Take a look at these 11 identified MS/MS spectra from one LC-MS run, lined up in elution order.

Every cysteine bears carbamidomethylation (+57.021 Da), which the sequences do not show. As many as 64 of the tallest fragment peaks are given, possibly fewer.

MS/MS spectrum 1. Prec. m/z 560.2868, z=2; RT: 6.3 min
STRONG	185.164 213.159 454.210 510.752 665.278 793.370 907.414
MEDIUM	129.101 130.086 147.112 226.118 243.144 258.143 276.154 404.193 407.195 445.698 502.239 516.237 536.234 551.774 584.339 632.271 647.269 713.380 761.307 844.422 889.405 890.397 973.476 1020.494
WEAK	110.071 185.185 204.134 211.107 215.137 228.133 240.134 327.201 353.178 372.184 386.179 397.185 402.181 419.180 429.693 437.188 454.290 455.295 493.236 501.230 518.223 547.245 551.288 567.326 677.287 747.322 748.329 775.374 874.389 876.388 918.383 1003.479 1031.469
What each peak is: {"y1": 147.11, "y2": 276.15, "y3": 407.20, "y4": 536.23, "y5": 665.28, "y6": 793.37, "y6++": 397.19, "y7": 907.41, "y7++": 454.21, "y8": 1020.49, "y8++": 510.75, "b2": 213.16, "b3": 327.20, "b4": 455.30, "b5": 584.34, "b6": 713.38, "b7": 844.42, "y1-H2O": 129.10, "y1-NH3": 130.09, "y2-H2O": 258.14, "y4-H2O": 518.22, "y5-H2O": 647.27, "y7-H2O": 889.41, "y7-NH3": 890.40, "y7-NH3++": 445.70, "y8-NH3": 1003.48, "y8-NH3++": 502.24, "a2": 185.16, "p-H2O++": 551.29, "p-NH3++": 551.77, "int LN": 228.13, "int NK": 243.14, "int NKE": 372.18, "int NKEE": 501.23}
Candidate: VLNKEEMEK, probability 99%
Elemental formula: C47H82N12O17S
Matched intensity: 83%
Backbone bonds with an ion: 8 of 8
Neutral mass: 1118.559 Da

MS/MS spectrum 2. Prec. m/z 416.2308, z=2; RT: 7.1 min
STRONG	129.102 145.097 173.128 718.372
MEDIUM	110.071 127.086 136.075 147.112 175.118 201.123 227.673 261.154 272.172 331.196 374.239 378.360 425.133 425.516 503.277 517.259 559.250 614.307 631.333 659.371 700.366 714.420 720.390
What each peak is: {"y1": 147.11, "y2": 261.15, "y3": 374.24, "y4": 503.28, "y5": 631.33, "y6": 718.37, "b2": 201.12, "y1-H2O": 129.10, "y5-NH3": 614.31, "y6-H2O": 700.37, "a2": 173.13}
Candidate: LSQEINK, probability 99%
Elemental formula: C35H62N10O13
Matched intensity: 59%
Backbone bonds with an ion: 6 of 6
Neutral mass: 830.447 Da

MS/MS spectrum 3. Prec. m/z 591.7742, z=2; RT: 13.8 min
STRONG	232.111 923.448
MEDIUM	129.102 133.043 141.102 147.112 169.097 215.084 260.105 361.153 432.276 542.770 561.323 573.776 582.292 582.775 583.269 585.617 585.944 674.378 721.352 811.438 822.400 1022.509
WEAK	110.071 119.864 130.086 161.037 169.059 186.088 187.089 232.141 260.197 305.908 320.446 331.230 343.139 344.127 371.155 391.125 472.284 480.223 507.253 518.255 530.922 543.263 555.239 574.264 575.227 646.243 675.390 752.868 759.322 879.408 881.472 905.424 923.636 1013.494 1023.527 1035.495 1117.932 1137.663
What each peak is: {"y1": 147.11, "y2": 260.20, "y3": 331.23, "y4": 432.28, "y5": 561.32, "y6": 721.35, "y7": 822.40, "y8": 923.45, "y9": 1022.51, "b2": 260.11, "b3": 361.15, "y1-H2O": 129.10, "y1-NH3": 130.09, "b3-H2O": 343.14, "a1": 133.04, "a2": 232.11, "p-H2O++": 582.78, "p-NH3++": 583.27, "int TCE": 391.13}
Candidate: CVTTCETALK, probability 99%
Elemental formula: C47H83N13O18S2
Matched intensity: 67%
Backbone bonds with an ion: 9 of 9
Neutral mass: 1181.534 Da

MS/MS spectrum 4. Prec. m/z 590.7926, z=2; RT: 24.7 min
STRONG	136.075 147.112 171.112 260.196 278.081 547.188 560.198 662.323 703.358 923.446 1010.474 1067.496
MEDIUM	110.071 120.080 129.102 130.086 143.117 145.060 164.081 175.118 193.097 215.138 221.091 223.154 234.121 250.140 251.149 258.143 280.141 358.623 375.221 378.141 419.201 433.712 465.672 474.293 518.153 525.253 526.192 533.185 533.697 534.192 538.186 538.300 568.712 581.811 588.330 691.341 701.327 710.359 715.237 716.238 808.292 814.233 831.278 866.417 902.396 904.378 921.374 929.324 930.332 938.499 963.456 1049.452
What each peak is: {"y1": 147.11, "y2": 260.20, "y3": 375.22, "y4": 474.29, "y5": 588.33, "y6": 703.36, "y7": 866.42, "y7++": 433.71, "y8": 923.45, "y9": 1010.47, "y10": 1067.50, "b2": 171.11, "b3": 258.14, "y1-H2O": 129.10, "y1-NH3": 130.09, "a2": 143.12, "int GS": 145.06, "int GY-CO": 193.10, "int GY": 221.09, "imm(Y)": 136.08}
Candidate: IGSGYDNVDIK, probability 99%
Elemental formula: C51H81N13O19
Matched intensity: 46%
Backbone bonds with an ion: 10 of 10
Neutral mass: 1179.571 Da

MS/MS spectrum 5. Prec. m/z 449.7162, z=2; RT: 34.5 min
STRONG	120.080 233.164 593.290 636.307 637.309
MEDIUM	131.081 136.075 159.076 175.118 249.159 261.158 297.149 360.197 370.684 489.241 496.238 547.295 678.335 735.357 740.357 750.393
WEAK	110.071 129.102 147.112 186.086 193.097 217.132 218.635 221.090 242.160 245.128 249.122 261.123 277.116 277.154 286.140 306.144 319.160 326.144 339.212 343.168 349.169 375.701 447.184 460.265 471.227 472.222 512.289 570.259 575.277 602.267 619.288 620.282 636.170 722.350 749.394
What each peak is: {"y1": 147.11, "y3": 349.17, "y4": 496.24, "y5": 593.29, "y5++": 297.15, "y6": 740.36, "y6++": 370.68, "b2": 159.08, "b3": 306.14, "y1-H2O": 129.10, "y5-H2O": 575.28, "y6-H2O": 722.35, "b6-H2O": 619.29, "a2": 131.08, "int FP-CO": 217.13, "int FP": 245.13, "int PFSD": 447.18, "imm(F)": 120.08}
Candidate: SAFPFSDK, probability 99%
Elemental formula: C42H59N9O13
Matched intensity: 38%
Backbone bonds with an ion: 5 of 7
Neutral mass: 897.418 Da
Another precursor seems to contribute: FLFEGQR/2 at m/z 448.73, with y1 175.12, b2 261.16, y3 360.20, y4 489.24, y5 636.31, y6 749.39

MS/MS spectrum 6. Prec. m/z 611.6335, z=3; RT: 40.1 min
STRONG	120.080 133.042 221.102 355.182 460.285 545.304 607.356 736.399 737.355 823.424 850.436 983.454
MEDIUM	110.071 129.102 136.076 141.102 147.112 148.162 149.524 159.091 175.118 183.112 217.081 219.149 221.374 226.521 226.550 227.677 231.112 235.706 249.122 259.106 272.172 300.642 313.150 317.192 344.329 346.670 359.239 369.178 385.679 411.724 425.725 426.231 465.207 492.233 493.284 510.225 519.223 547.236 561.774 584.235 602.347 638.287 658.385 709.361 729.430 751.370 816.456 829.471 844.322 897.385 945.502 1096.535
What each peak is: {"y1": 175.12, "y3": 359.24, "y4": 460.29, "y5": 607.36, "y6": 736.40, "y7": 823.42, "y8": 983.45, "y8++": 492.23, "y9": 1096.54, "b4": 510.23, "b6": 638.29, "b7": 737.36, "b7++": 369.18, "b8": 850.44, "b8++": 425.73, "a7": 709.36, "int SE": 217.08, "int FT-H2O": 231.11, "int FT": 249.12, "imm(H)": 110.07, "imm(F)": 120.08, "imm(C(cam))": 133.04}
Candidate: HKEDAGVICSEFTALR, probability 99%
Elemental formula: C78H125N23O26S
Matched intensity: 53%
Backbone bonds with an ion: 10 of 15
Neutral mass: 1831.879 Da

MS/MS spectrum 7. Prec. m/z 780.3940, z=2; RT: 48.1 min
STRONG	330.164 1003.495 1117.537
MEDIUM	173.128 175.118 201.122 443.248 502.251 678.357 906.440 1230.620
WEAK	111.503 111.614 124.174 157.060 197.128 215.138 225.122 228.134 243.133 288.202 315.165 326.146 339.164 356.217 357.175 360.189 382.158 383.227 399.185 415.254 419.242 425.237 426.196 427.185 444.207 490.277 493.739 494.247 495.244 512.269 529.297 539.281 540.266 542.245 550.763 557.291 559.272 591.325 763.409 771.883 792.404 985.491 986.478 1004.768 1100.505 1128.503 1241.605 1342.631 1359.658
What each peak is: {"y1": 175.12, "y2": 288.20, "y3": 419.24, "y4": 490.28, "y5": 591.33, "y6": 678.36, "y7": 792.40, "y8": 906.44, "y9": 1003.50, "y9++": 502.25, "y10": 1117.54, "y10++": 559.27, "y11": 1230.62, "y12": 1359.66, "b2": 201.12, "b3": 330.16, "b4": 443.25, "b5": 557.29, "y9-H2O": 985.49, "y9-NH3++": 493.74, "y10-NH3": 1100.51, "y10-NH3++": 550.76, "y12-NH3": 1342.63, "b4-H2O": 425.24, "b5-H2O": 539.28, "b5-NH3": 540.27, "a2": 173.13, "a4": 415.25, "a5": 529.30, "p-NH3++": 771.88, "int LE-CO": 215.14, "int LE-H2O": 225.12, "int LN": 228.13, "int LE": 243.13, "int NPN": 326.15, "int ELN-H2O": 339.16, "int LEL": 356.22, "int ELN": 357.18}
Candidate: SLELNPNNSTAMLR, probability 99%
Elemental formula: C64H110N20O23S
Matched intensity: 87%
Backbone bonds with an ion: 12 of 13
Neutral mass: 1558.773 Da

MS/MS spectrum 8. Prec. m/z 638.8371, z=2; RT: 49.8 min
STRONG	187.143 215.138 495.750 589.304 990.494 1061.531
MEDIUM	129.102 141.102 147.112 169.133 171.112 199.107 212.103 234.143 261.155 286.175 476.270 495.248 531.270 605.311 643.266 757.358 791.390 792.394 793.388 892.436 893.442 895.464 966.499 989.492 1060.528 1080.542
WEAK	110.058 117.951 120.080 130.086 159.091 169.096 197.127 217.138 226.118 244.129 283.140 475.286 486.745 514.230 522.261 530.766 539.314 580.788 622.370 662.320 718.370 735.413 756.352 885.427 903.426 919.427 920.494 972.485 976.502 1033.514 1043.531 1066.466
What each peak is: {"y1": 147.11, "y2": 261.16, "y4": 475.29, "y7": 895.46, "y8": 966.50, "y9": 1080.54, "y10++": 589.30, "b2": 197.13, "b8": 903.43, "y1-H2O": 129.10, "y1-NH3": 130.09, "y2-NH3": 244.13, "y10-NH3++": 580.79, "b8-H2O": 885.43, "a2": 169.13, "imm(F)": 120.08}
Candidate: VPNACLFTINK, probability 90%
Elemental formula: C57H93N15O16S
Matched intensity: 14%
Backbone bonds with an ion: 8 of 10
Neutral mass: 1275.660 Da
Another precursor seems to contribute: TLAPTWEELSK/2 at m/z 637.83, with b2 215.14, y2 234.14, b3 286.18, y4 476.27, y5 605.31, y6 791.39, y7 892.44, y8 989.49, y9 1060.53

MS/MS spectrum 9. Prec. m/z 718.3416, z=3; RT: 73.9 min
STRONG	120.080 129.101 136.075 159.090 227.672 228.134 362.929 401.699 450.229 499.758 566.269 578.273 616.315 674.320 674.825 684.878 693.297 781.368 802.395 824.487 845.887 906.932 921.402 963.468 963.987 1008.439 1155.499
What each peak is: {"y5": 578.27, "y6": 693.30, "y8": 921.40, "y9": 1008.44, "y10": 1155.50, "b5": 616.32, "b6": 802.40, "b6++": 401.70, "b7++": 450.23, "b8++": 499.76, "b11++": 674.32, "imm(F)": 120.08, "imm(W)": 159.09, "b11++ isotope": 674.83}
Candidate: LDHLHWPVFSDLDNMASR, probability 99%
Elemental formula: C96H141N27O28S
Matched intensity: 59%
Backbone bonds with an ion: 9 of 17
Neutral mass: 2152.003 Da

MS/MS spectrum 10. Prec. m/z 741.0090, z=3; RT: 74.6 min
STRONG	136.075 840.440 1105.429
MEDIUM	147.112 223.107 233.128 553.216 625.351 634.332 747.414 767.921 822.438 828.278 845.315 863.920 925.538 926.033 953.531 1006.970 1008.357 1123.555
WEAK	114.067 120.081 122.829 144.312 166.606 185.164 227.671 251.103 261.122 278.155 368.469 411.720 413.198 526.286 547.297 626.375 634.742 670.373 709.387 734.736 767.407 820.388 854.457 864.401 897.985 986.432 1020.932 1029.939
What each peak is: {"y1": 147.11, "y2": 278.16, "y6": 845.32, "y8": 1105.43, "y8++": 553.22, "y9++": 634.74, "b6": 625.35, "b8": 840.44, "b9": 953.53, "y2-NH3": 261.12, "y6-NH3": 828.28, "b8-H2O": 822.44, "int PSVE": 413.20, "int PSVEL": 526.29, "imm(Y)": 136.08}
Candidate: VPSVELTNLYPYCDYEMK, probability 90%
Elemental formula: C100H149N21O32S2
Matched intensity: 59%
Backbone bonds with an ion: 7 of 17
Neutral mass: 2220.005 Da

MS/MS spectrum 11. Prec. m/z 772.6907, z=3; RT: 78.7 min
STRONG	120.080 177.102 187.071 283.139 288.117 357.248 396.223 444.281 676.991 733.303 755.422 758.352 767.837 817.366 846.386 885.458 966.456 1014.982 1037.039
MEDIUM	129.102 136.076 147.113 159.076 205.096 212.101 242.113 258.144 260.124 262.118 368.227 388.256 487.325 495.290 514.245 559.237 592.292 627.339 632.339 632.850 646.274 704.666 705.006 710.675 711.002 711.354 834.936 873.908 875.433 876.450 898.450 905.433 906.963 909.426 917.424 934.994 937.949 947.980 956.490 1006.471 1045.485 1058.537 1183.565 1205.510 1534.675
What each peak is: {"y4": 559.24, "y5": 646.27, "y6": 733.30, "y7": 846.39, "y8": 917.42, "y9": 1045.49, "y10": 1205.51, "y13": 1534.68, "y13++": 767.84, "y14++": 817.37, "y15++": 873.91, "y16++": 909.43, "y17++": 937.95, "y18++": 966.46, "y19++": 1014.98, "y19+++": 676.99, "y20+++": 710.68, "b2": 187.07, "b3": 288.12, "y9-H2O++": 514.25, "y19-NH3++": 1006.47, "a2": 159.08, "a3": 260.12, "int PGG": 212.10, "int PGGA": 283.14, "int PGGAI": 396.22, "int PGGAIV": 495.29}
Candidate: DATPGGAIVSELCQALSSSHCR, probability 99%
Elemental formula: C93H154N30O35S2
Matched intensity: 55%
Backbone bonds with an ion: 15 of 21
Neutral mass: 2315.050 Da

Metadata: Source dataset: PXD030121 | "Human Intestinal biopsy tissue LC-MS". Sample: Homo sapiens. Sample details: material: colon biopsy tissue; clinical group: severe ulcerative colitis; treatment: none (no infliximab history). The protein sample was treated with trypsin for digestion. Fragmentation: HCD; instrument: Orbitrap Exploris 480.